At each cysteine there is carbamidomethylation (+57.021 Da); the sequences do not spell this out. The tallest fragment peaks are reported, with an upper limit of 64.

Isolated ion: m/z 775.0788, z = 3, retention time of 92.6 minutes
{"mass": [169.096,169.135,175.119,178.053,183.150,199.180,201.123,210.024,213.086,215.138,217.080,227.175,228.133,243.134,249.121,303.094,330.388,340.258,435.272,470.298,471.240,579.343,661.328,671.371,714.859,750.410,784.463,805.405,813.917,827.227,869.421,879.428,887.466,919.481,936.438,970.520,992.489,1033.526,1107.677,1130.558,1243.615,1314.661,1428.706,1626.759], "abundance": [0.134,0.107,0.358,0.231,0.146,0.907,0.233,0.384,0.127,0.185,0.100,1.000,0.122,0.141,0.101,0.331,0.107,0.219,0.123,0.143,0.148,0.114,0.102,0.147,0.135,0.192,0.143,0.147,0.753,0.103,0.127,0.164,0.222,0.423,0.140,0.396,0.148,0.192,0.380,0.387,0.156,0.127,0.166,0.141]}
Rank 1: ILLLDEPTNALDQHSIDLFR
Probability: 0.99
Competing matches: none in contention
PTMs: none
Formula: C104H167N27O33
Theoretical neutral mass: 2322.2220 Da
Error: -3.2 ppm
Share of listed intensity explained: 52%
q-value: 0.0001
Measured neutral mass: 2322.215 Da
Order not fixed by the main ion series: L4-E6, P7-T8, A10-L11, D12-Q13, S15-D17, L18-F19
What each peak is: 175.119 = y1; 435.272 = y3; 750.410 = y6; 887.466 = y7; 1130.558 = y9; 1314.661 = y11; 1428.706 = y12; 714.859 = y12²⁺; 813.917 = y14²⁺; 992.489 = y17²⁺; 227.175 = b2; 340.258 = b3; 805.405 = y14-NH3²⁺; 869.421 = y15-H2O²⁺; 199.180 = a2; 201.123 = internal SI; 471.240 = internal LLDE

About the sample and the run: The study compares short-read, long-read and hybrid metagenomic assemblies for gene and protein prediction. For one human fecal sample from a healthy volunteer, metatranscriptomic and metaproteomic data were used to check the metagenome-based protein predictions. The single metaproteomic run is searched against the predicted protein databases. Recorded for this sample: organism: human gut metagenome; material: feces; clinical group: healthy; extract: protein fraction from sequential DNA/RNA/protein extraction, in-gel tryptic digest. Enzyme used for proteolysis: trypsin. Mass spectrometer: Q Exactive HF.